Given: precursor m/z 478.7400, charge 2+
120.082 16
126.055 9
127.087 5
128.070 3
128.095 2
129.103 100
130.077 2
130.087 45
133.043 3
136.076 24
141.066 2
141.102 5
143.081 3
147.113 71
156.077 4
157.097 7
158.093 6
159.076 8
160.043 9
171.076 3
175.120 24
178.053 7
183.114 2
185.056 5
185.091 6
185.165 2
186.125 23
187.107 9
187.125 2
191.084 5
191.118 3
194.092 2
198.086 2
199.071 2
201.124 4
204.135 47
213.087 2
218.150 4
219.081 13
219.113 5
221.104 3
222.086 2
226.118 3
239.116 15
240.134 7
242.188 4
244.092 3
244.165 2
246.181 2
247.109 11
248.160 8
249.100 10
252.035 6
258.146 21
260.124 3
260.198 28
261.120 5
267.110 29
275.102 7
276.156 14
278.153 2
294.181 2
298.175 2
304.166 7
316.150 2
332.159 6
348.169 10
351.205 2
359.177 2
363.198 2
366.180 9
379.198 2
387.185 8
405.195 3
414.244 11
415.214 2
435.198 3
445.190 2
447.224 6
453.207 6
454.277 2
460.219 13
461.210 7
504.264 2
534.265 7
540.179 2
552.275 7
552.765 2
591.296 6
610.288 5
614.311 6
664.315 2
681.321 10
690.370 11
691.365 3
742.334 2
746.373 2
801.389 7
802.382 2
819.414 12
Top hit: HEVSVEEK
Confidence: very strong, 99%
PTMs: none
Precursor error: +4.6 ppm
Bond coverage: 7 of 7
Measured neutral mass: 955.465 Da
Order not shown by the fragments: none
Identified fragments: 129.103 = y1-H2O; 130.087 = y1-NH3; 147.113 = y1; 239.116 = a2; 249.100 = b2-H2O; 258.146 = y2-H2O; 267.110 = b2; 276.156 = y2; 316.150 = internal-EVS; 332.159 = b6-H2O 2+; 348.169 = b3-H2O; 366.180 = b3; 387.185 = y3-H2O; 405.195 = y3; 435.198 = b4-H2O; 445.190 = internal-SVEE; 453.207 = b4; 504.264 = y4; 534.265 = b5-H2O; 552.275 = b5; 591.296 = y5; 681.321 = b6; 690.370 = y6; 801.389 = y7-H2O; 802.382 = y7-NH3; 819.414 = y7

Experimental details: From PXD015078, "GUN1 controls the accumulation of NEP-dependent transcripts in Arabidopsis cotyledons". The sample originates from Arabidopsis thaliana. Sample details: strain: Col-0; genotype: wild type; material: seedlings (cotyledons); treatment: none (no lincomycin); time: 6 days after sowing; extract: soluble protein fraction. Digestion protease: trypsin. For these measurements the instrument was Q Exactive.